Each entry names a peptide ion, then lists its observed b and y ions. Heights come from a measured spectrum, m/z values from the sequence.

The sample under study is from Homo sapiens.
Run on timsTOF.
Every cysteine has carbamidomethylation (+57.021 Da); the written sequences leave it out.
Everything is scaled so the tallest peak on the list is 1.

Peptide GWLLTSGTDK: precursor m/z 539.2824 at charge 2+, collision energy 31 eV
244.108:0.250 <b2+>
262.140:0.137 <y2+>
357.192:0.158 <b3+>
470.276:0.217 <b4+>
507.241:0.223 <y5+>
608.289:0.199 <y6+>
658.356:0.155 <b6+>
721.373:1.000 <y7+>
816.425:0.664 <b8+>
834.457:0.244 <y8+>

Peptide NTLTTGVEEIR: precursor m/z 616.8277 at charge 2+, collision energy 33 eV
216.098:0.274 <b2+>
288.203:0.444 <y2+>
329.182:0.448 <b3+>
417.246:0.434 <y3+>
430.230:0.160 <b4+>
531.277:0.323 <b5+>
546.288:0.399 <y4+>
588.299:0.361 <b6+>
645.357:0.201 <y5+>
702.378:1.000 <y6+>
803.426:0.500 <y7+>
816.410:0.094 <b8+>
904.473:0.948 <y8+>
945.452:0.132 <b9+>
1017.557:0.160 <y9+>
1118.605:0.135 <y10+>

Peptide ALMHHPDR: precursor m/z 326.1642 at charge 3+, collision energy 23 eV
262.632:0.362 <y4++>
290.146:0.522 <y2+>
331.162:0.482 <y5++>
387.199:1.000 <y3+>
396.682:0.548 <y6++>
453.224:0.276 <y7++>
453.228:0.653 <b4+>
524.258:0.477 <y4+>
661.316:0.452 <y5+>
687.340:0.146 <b6+>

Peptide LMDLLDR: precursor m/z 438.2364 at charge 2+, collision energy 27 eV
290.146:0.138 <y2+>
360.159:0.120 <b3+>
403.230:0.250 <y3+>
516.314:0.227 <y4+>
631.341:1.000 <y5+>
762.381:0.533 <y6+>

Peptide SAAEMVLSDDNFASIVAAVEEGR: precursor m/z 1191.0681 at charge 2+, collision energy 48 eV
361.183:0.593 <y3+>
490.197:0.912 <b5+>
490.226:0.460 <y4+>
589.265:1.000 <b6+>
589.294:0.761 <y5+>
660.331:0.531 <y6+>
702.349:0.717 <b7+>
731.368:0.805 <y7+>
789.381:0.407 <b8+>
830.437:0.425 <y8+>
904.408:0.487 <b9+>
943.521:0.336 <y9+>
1030.553:0.301 <y10+>
1248.658:0.327 <y12+>
1280.546:0.327 <b12+>
1551.700:0.310 <b15+>
1592.755:0.319 <y15+>

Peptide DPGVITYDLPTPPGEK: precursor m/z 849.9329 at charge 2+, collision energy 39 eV
270.108:0.816 <b3+>
333.177:0.506 <y3+>
369.177:0.610 <b4+>
430.230:0.144 <y4+>
482.261:0.463 <b5+>
527.282:1.000 <y5+>
583.309:0.319 <b6+>
628.330:0.175 <y6+>
725.383:0.599 <y7+>
746.372:0.164 <b7+>
838.467:0.347 <y8+>
861.399:0.331 <b8+>
953.494:0.508 <y9+>
974.483:0.130 <b9+>
1071.536:0.059 <b10+>
1116.557:0.302 <y10+>
1172.583:0.254 <b11+>
1217.605:0.249 <y11+>
1269.636:0.130 <b12+>
1330.689:0.124 <y12+>
1423.710:0.116 <b14+>
1429.757:0.104 <y13+>
1486.779:0.079 <y14+>

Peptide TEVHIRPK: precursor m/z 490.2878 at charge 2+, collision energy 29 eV
231.098:0.367 <b2+>
244.166:0.472 <y2+>
330.166:0.196 <b3+>
400.267:0.293 <y3+>
467.225:0.722 <b4+>
513.351:1.000 <y4+>
580.309:0.367 <b5+>
650.410:0.740 <y5+>
736.410:0.159 <b6+>
749.478:0.610 <y6+>
878.521:0.097 <y7+>